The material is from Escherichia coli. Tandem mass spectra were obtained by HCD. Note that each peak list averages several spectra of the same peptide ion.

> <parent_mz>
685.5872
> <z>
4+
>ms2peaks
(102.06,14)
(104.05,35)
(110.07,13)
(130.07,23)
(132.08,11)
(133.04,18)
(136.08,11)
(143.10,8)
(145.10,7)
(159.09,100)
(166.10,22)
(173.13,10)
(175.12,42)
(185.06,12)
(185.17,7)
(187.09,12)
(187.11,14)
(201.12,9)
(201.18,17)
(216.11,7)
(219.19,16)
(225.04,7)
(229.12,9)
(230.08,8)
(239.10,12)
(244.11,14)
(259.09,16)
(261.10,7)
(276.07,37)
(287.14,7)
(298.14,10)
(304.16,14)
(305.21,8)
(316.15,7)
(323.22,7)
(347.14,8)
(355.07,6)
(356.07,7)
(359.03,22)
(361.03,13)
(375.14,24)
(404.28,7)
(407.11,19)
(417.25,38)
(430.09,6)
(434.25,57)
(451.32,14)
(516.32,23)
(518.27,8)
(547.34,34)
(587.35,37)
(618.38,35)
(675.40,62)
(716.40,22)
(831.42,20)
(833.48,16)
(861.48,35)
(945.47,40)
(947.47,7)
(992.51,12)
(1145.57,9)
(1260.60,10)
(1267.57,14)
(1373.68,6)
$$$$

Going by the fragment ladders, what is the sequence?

Precursor m/z = 685.5872, charge = 4+, neutral mass = 2738.320 Da.

Stepping through the y ions from the C-terminus, beginning from water plus a proton (19.018):
y1 175.12: +156.10 = R
y2 304.16: +129.04 = E
y3 417.25: +113.09 = L/I
y4 516.32: +99.07 = V
y5 587.35: +71.03 = A
y6 716.40: +129.05 = E
y7 831.42: +115.02 = D
y8 945.47: +114.05 = N
y10 1145.57: +200.10 = possibly L/I + S, or T + V
y11 1260.60: +115.03 = D
y12 1373.68: +113.08 = L/I
Delta (MH+ - last y): 1365.65 = residues not identified by this step

The b series goes from the N-terminus, and its starting value is a proton (1.007):
b1 434.25: +433.24 = E with the terminal +304.21
b2 547.34: +113.09 = L/I
b3 618.38: +71.04 = A
b4 675.40: +57.02 = G
b5 861.48: +186.08 = W
b6 992.51: +131.03 = M
b? 1267.57: +275.06 = residues not identified by this step

Given the precursor mass, the b ion at 1267.57 and the y ion at 1373.68 break bonds that are 99.08 apart: V

What the steps support is [+304.2054]-ELAGWM[275.06]VLD[200.10]NDEAVLER; they leave the rest open. L stands for leucine or isoleucine, which have the same mass.

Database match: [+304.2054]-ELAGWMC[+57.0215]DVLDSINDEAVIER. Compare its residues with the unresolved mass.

275.06 = C[+57.0215]D (calculated 275.058)
200.10 = SI (calculated 200.116)
Its calculated mass is 2738.320 Da, and the precursor gives 2738.320.

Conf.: very strong
Ions assigned:
mz,ion
159.09,imm(W)
675.40,b(4)+
434.25,b(1)+
175.12,y(1)+
945.47,y(8)+
417.25,y(3)+
276.07,internal-C[+57.0215]D
587.35,y(5)+
618.38,b(3)+
861.48,b(5)+
104.05,imm(M)
547.34,b(2)+
375.14,internal-C[+57.0215]DV
516.32,y(4)+
716.40,y(6)+
831.42,y(7)+
407.11,internal-MC[+57.0215]D
133.04,imm(C(cam))
833.48,a(5)+
304.16,y(2)+
102.06,imm(E)
1267.57,b(8)+
244.11,internal-GW
992.51,b(6)+
173.13,internal-SI-CO
1260.60,y(11)+
298.14,internal-LDS-H2O
1145.57,y(10)+
201.12,internal-SI
229.12,internal-LD
305.21,whole tag
230.08,internal-ND
287.14,y(2)-NH3+
216.11,internal-GW-CO
316.15,internal-LDS
1373.68,y(12)+